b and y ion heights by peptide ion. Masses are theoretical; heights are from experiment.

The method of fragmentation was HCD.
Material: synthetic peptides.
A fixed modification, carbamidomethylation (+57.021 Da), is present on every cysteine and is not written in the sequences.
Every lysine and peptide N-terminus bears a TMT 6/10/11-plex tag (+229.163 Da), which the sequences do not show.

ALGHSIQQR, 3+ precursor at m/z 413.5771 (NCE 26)
[
175.119=16 y_1
272.664=2 y_4++
301.207=4 b_1
303.178=9 y_2
304.690=63 b_4++
348.206=54 b_5++
384.709=13 y_6++
404.748=4 b_6++
413.220=46 y_7++
431.236=41 y_3
468.777=5 b_7++
471.313=98 b_3
532.806=4 b_8++
544.320=39 y_4
608.372=7 b_4
631.352=100 y_5
695.404=3 b_5
808.488=2 b_6
]

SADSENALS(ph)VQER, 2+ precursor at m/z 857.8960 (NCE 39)
[
175.119=76 y_1
304.162=17 y_2
317.202=43 b_1
388.239=21 b_2
432.220=9 y_3
503.266=100 b_3
531.289=18 y_4
590.298=20 b_4
719.341=33 b_5
833.384=51 b_6
904.421=30 b_7
]

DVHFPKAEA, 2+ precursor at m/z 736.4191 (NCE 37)
[
345.197=57 b_1
444.266=38 b_2
446.260=1 y_6++
514.790=3 y_7++
564.324=2 y_8++
581.324=60 b_3
591.855=14 b_6++
627.374=10 b_7++
647.393=5 y_4
691.895=15 b_8++
728.393=41 b_4
744.445=100 y_5
891.514=29 y_6
1028.573=11 y_7
1127.641=8 y_8
]